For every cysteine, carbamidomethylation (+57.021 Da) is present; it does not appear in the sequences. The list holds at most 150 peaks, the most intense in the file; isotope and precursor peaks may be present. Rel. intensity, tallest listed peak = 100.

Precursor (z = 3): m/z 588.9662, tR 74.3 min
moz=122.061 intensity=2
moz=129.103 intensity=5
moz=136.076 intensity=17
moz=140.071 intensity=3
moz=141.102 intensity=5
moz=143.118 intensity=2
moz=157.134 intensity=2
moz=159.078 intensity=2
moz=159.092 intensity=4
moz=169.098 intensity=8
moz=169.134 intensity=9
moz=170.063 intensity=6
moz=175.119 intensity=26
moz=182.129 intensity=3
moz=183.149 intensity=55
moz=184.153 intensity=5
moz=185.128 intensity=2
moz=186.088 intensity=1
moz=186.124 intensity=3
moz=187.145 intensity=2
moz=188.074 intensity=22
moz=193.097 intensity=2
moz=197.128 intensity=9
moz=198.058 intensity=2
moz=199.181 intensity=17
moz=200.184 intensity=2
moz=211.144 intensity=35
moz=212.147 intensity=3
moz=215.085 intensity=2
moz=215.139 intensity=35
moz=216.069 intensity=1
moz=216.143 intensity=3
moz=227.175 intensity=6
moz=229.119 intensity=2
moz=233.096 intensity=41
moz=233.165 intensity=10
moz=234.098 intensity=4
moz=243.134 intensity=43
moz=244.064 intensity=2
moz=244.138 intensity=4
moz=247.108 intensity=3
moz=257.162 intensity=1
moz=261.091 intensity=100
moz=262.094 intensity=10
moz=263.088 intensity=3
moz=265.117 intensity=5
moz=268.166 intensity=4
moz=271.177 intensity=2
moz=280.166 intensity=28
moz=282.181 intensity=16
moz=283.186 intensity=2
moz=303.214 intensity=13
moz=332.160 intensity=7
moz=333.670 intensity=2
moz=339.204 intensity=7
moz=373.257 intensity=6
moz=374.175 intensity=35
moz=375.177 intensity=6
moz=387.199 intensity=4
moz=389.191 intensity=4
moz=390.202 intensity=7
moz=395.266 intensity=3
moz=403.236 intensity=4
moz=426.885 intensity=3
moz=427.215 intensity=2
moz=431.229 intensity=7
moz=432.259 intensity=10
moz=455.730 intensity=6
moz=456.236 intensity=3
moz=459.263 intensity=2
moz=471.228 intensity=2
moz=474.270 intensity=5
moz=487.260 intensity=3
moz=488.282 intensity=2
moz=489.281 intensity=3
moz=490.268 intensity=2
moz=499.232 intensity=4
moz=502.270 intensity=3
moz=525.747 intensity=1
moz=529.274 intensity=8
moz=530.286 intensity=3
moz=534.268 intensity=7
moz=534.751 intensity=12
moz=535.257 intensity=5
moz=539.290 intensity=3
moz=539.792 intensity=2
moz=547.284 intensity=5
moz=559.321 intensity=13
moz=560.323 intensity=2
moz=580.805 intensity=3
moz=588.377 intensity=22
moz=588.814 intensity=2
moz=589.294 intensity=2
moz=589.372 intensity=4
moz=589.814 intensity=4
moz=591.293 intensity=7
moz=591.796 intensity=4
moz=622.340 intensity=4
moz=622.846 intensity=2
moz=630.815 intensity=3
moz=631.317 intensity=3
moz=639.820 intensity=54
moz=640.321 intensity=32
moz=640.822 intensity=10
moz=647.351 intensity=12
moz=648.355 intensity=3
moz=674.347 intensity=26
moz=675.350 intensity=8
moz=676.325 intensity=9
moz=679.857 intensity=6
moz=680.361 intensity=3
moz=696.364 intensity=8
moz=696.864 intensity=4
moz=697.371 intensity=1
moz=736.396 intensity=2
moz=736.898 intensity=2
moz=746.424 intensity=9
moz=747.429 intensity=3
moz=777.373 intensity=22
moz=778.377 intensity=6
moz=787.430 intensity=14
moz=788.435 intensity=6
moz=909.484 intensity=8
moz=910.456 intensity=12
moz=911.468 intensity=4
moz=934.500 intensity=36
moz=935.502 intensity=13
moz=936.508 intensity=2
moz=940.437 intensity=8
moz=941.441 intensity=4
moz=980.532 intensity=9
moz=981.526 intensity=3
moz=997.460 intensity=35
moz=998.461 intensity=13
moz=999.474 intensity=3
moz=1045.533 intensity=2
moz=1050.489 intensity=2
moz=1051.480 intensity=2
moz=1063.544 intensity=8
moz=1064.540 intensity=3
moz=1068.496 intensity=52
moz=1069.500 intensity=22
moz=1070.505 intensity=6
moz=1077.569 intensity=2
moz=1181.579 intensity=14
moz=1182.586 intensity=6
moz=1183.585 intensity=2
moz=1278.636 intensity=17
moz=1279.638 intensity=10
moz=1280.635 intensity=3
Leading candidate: MEIIPLAGYTEDEKR
Confidence: confident, 99%
Modifications: none | Calculated mass: 1763.8764 Da | Bonds covered: 13 of 14 | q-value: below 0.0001 | Protein match: Lon protease (lon, A1B832) | Location: 483-497 | Species: Paracoccus denitrificans | Measured neutral mass: 1763.877 Da
Annotation:
261.091  b2
183.149  internal IP-28
639.820  y11^2
1068.496  y9
233.096  a2
374.175  b3
211.144  internal IP
997.460  y8
640.321  y11^2 M+1
175.119  y1
1069.500  y9 M+1
777.373  y6
1278.636  y11
199.181  internal II-28
136.076  imm(Y)
282.181  internal PLA
1181.579  y10
998.461  y8 M+1
303.214  y2
534.751  y9^2
262.094  b2 M+1
1279.638  y11 M+1
640.822  y11^2 M+2
432.259  y3
676.325  y5
940.437  y7
696.364  y12^2
529.274  y4-18
339.204  internal PLAG
591.293  y10^2
1182.586  y10 M+1
227.175  internal II
778.377  y6 M+1
1070.505  y9 M+2
375.177  b3 M+1
184.153  internal IP-28 M+1
547.284  y4
265.117  internal YT
535.257  y9^2 M+1
696.864  y12^2 M+1
499.232  y8^2
941.441  y7 M+1
591.796  y10^2 M+1
234.098  a2 M+1
389.191  y6^2
1280.635  y11 M+2
487.260  b4
630.815  y11-18^2
212.147  internal IP M+1
502.270  y13^3
395.266  internal IPLA
247.108  internal YT-18
631.317  y11-18^2 M+1
157.134  internal LA-28
283.186  internal PLA M+1
200.184  internal II-28 M+1
1050.489  y9-18
1183.585  y10 M+2
459.263  a4
185.128  internal LA
525.747  y9-18^2
697.371  y12^2 M+2
Probable second peptide in the scan: IEFIDADVVR (2+), giving b2 243.134, y3 373.257, b3 390.202, y4 488.282, y5 559.321, y6 674.347, y7 787.430, y8 934.500, y9 1063.544

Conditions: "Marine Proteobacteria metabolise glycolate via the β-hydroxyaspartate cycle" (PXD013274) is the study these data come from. Source organism: Paracoccus denitrificans PD1222. Conditions of this sample: strain: PD1222; material: cells; time: mid-exponential phase; extract: SDS lysate, tryptic peptides (SP3). Digested with trypsin. What were the spectra measured on? Q Exactive.